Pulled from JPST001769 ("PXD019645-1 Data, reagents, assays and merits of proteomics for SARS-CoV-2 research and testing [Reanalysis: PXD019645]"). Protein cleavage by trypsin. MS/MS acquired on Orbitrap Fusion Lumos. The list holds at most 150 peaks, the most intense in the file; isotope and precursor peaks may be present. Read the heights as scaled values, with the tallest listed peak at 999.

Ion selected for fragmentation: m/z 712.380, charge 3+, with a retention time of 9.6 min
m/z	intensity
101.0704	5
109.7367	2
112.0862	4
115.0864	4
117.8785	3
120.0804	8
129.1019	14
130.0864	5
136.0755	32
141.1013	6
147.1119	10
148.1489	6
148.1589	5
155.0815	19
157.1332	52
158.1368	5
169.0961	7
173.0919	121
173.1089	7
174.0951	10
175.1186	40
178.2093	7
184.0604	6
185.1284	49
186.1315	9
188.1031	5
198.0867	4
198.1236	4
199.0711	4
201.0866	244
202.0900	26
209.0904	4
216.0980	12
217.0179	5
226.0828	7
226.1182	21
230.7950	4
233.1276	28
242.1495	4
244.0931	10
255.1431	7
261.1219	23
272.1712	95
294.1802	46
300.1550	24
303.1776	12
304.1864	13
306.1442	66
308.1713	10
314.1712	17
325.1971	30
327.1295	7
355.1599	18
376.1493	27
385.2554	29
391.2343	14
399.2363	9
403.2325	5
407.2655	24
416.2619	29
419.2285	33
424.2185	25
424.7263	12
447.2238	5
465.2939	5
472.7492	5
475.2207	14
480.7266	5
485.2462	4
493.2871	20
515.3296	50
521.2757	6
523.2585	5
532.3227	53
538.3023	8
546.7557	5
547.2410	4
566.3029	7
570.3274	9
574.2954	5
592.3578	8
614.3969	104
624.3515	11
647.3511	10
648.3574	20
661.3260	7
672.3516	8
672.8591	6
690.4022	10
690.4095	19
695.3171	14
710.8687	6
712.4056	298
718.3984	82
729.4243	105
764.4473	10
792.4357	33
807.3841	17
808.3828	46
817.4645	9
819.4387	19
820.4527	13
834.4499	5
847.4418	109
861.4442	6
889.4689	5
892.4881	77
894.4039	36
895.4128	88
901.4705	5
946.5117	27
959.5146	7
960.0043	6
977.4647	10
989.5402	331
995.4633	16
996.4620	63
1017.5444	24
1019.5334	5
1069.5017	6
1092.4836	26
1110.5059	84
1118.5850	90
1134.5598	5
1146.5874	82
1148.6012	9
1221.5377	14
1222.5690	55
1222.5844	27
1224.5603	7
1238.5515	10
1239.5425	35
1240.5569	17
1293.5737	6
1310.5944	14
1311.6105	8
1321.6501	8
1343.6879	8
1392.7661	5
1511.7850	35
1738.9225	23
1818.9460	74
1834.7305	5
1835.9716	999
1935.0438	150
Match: AEVPARPAPQEPYDVVLQR (very strong, 99%)
Formula: C95H151N27O29
Theoretical neutral mass: 2134.1171 Da
Stretches of unproven order: A1-E2, P7-A8, P9-Q10
Annotated peaks: 101.0704 imm. Q, 112.0862 imm. R-NH3, 136.0755 imm. Y, 141.1013 int PA-CO, 169.0961 int PA, 173.0919 a2, 174.0951 a2+i, 175.1186 y1, 198.1236 int PQ-CO, 201.0866 b2, 202.0900 b2+i, 226.1182 int PQ, 233.1276 int PY-CO, 242.1495 int LQ, 261.1219 int PY, 300.1550 b3, 303.1776 y2, 325.1971 int PAR, 355.1599 int PQE, 376.1493 int PYD, 399.2363 y3-NH3, 416.2619 y3, 475.2207 int PYDV, 493.2871 int PARPA, 515.3296 y4, 614.3969 y5, 624.3515 b6, 672.3516 y11^2, 672.8591 y11^2+i, 729.4243 y6, 792.4357 b8, 834.4499 y14^2, 861.4442 y15-NH3^2, 892.4881 y7, 959.5146 y17-NH3^2, 989.5402 y8, 1017.5444 b10, 1118.5850 y9, 1146.5874 b11, 1343.6879 y11, 1511.7850 y13, 1738.9225 y15, 1818.9460 y16-NH3, 1835.9716 y16, 1935.0438 y17
Probably mixed in: LAENTSC[+57.0215]DFLPR, 2+, precursor 711.84. Ions: 185.1284 b2, 272.1712 y2, 314.1712 b3, 385.2554 y3, 532.3227 y4, 647.3511 y5, 807.3841 y6, 995.4633 y8, 1238.5515 y10